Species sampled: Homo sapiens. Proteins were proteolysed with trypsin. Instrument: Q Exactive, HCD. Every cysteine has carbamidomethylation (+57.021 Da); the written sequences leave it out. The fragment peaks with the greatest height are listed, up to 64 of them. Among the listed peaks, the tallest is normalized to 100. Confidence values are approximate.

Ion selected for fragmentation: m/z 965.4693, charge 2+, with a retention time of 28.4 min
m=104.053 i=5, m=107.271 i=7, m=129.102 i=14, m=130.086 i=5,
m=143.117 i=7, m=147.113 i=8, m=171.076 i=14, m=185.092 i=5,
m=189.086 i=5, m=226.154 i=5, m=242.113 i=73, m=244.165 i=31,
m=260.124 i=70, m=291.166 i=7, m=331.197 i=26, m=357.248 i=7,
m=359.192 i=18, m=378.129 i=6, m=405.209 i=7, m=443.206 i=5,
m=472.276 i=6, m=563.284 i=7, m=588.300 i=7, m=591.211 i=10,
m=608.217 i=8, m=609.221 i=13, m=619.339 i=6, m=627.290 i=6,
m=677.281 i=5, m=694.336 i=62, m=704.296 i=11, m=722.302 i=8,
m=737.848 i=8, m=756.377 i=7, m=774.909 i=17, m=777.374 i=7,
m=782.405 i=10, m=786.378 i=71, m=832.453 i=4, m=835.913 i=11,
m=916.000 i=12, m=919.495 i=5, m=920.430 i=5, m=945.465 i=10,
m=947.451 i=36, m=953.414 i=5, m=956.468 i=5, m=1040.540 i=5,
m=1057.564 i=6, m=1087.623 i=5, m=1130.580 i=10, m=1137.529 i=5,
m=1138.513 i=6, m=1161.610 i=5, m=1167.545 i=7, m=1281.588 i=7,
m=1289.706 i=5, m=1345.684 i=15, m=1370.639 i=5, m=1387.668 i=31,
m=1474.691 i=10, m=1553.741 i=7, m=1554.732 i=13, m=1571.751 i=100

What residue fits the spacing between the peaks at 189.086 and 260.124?
A difference of 71.038 is observed; it matches alanine (A), residue mass 71.037.

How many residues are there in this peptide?
Number of residues: 18.

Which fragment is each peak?
  147.113 y1 +K
  291.166 y3 +GS
  405.209 y4 +N
  619.339 y6 +TL
  782.405 y7 +Y
  945.465 y8 +Y
  1130.580 y10 +GK
  1387.668 y12 +PC
  694.336 y12++
  1474.691 y13 +S
  737.848 y13++
  1571.751 y14 +P
  786.378 y14++
  835.913 y15++ +V
  189.086 b2 +TS
  260.124 b3 +A
  359.192 b4 +V
  129.102 y1-H2O
  130.086 y1-NH3
  1370.639 y12-NH3
  1553.741 y14-H2O
  1554.732 y14-NH3
  777.374 y14-H2O++
  171.076 b2-H2O
  242.113 b3-H2O
  331.197 a4
  956.468 p-H2O++
  185.092 int PS
  443.206 int PCGK
  627.290 int PSPCGK

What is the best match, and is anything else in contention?
TSAVPSPCGKYYTLNGSK, probability 99%

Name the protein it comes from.
Very long-chain specific acyl-CoA dehydrogenase, mitochondrial (ACADVL, P49748), residues 230 to 247.

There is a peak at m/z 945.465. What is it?
That peak, m/z 945.465, is y8: the last 8 residues (YYTLNGSK), charge 1+.

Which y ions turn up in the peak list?
y1, y3, y4, y6, y7, y8, y10, y12, y13, y14 and y15.